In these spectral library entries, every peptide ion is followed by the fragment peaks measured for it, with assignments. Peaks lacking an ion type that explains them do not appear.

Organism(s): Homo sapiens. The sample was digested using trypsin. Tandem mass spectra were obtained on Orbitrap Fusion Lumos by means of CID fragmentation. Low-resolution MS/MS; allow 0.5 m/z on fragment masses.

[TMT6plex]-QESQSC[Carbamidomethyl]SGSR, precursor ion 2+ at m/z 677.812
(330.3,6) <a1>
(358.3,14) <b1>
(406.2,5) <y4>
(459.3,6) <a2>
(487.3,26) <b2>
(574.4,9) <b3>
(669.1,100) <prec-H2O²⁺>
(702.5,16) <b4>
(781.4,6) <y7>
(789.5,14) <b5>
(868.4,40) <y8>
(869.4,4) <y8 isotope>
(949.5,15) <b6>
(979.5,4) <y9-H2O>
(997.5,31) <y9>
(1036.5,12) <b7>
(1093.5,9) <b8>
(1180.5,17) <b9>
Match confidence: confident

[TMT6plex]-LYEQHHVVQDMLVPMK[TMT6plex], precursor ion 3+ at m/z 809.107
(376.2,5) <y1>
(519.3,8) <b6²⁺>
(568.8,9) <b7²⁺>
(586.3,5) <y3-H2O>
(604.4,76) <y3>
(605.3,5) <y3 isotope>
(618.5,17) <b8²⁺>
(682.4,7) <b9²⁺>
(703.5,22) <y4>
(739.9,27) <b10²⁺>
(862.1,64) <b12²⁺>
(900.5,8) <b5>
(911.6,100) <b13²⁺>
(1062.7,4) <y7>
(1190.6,8) <y8>
(1289.8,9) <y9>
(1388.6,5) <y10>
Match confidence: confident

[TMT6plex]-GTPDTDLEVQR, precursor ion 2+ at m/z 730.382
(388.3,17) <b2>
(402.3,19) <y3>
(600.4,47) <b4>
(644.4,84) <y5>
(645.5,12) <y5 isotope>
(721.5,100) <prec-H2O²⁺>
(816.4,78) <b6>
(860.5,52) <y7>
(1058.5,44) <b8>
(1072.7,37) <y9>
(1285.7,14) <b10>
Match confidence: confident